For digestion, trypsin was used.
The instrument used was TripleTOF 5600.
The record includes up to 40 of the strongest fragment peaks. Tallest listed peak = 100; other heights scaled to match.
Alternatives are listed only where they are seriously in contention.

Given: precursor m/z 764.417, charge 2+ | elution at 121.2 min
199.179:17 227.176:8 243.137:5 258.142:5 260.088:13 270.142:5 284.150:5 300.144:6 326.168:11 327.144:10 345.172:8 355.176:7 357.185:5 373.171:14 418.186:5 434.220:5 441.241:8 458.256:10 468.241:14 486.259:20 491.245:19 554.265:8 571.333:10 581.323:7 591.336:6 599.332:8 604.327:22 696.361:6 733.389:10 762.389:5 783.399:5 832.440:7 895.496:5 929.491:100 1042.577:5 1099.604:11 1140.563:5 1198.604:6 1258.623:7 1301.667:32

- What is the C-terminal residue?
  It is lysine (K).

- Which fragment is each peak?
  434.220 is y4+, 491.245 is y5+ +G, 604.327 is y6+ +I, 832.440 is y8+ +VE, 929.491 is y9+ +P, 1042.577 is y10+ +L, 1099.604 is y11+ +G, 1301.667 is y13+ +SD, 227.176 is b2+ +LI, 486.259 is b5+ +SDG, 599.332 is b6+ +L, 258.142 is y2-H2O+, 468.241 is b5-H2O+, 581.323 is b6-H2O+, 199.179 is a2+, 260.088 is internal SDG, 326.168 is internal PVE, 373.171 is internal ISDG

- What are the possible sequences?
  LISDGLPVEIGGTEK
Match probability: 99%
Runners-up: nothing close

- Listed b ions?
  b2, b5 and b6.

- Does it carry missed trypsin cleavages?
  The peptide contains none.

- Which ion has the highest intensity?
  m/z 929.491 is y9+: the last 9 residues (PVEIGGTEK), charge 1+.